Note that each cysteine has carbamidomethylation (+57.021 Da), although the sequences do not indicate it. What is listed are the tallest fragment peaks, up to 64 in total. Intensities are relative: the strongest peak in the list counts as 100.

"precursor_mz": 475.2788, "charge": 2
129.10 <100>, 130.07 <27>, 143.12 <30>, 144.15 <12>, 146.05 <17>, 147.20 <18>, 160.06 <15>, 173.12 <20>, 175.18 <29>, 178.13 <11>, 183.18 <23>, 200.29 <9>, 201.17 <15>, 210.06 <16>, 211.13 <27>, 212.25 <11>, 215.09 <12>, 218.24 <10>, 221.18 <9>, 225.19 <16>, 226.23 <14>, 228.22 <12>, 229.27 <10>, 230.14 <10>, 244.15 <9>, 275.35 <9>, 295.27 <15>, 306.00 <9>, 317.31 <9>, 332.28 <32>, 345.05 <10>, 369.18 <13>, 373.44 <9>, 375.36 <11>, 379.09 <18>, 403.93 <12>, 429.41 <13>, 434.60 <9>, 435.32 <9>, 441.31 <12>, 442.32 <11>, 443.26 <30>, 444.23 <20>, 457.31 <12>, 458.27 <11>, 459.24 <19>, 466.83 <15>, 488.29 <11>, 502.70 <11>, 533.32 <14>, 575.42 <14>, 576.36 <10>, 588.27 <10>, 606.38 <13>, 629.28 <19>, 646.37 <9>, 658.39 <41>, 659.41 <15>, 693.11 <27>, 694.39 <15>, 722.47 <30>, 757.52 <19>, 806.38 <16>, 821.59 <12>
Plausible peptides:
- KVM(+15.99)SISIR	very high
Monoisotopic mass: 948.5426 Da | Precursor error: +0.4 ppm | Backbone bonds with an ion: 4 of 7 | Neutral mass: 948.543 Da | Order not fixed by the main ion series: M3-S4, I5-I7
Fragment assignments:
* 722.47 = y6
* 175.18 = y1
* 211.13 = b2-NH3
* 757.52 = b7-H2O
* 210.06 = b2-H2O
* 575.42 = y5 or b5
* 228.22 = b2
* 821.59 = y7
* 375.36 = y3 or b3
* 488.29 = y4
* 200.29 = a2

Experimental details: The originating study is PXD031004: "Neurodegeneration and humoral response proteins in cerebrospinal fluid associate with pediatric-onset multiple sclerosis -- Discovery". Taxon: Homo sapiens. The protease here was trypsin. The measurements were made on Orbitrap Fusion. Low-resolution MS/MS; allow 0.5 m/z on fragment masses.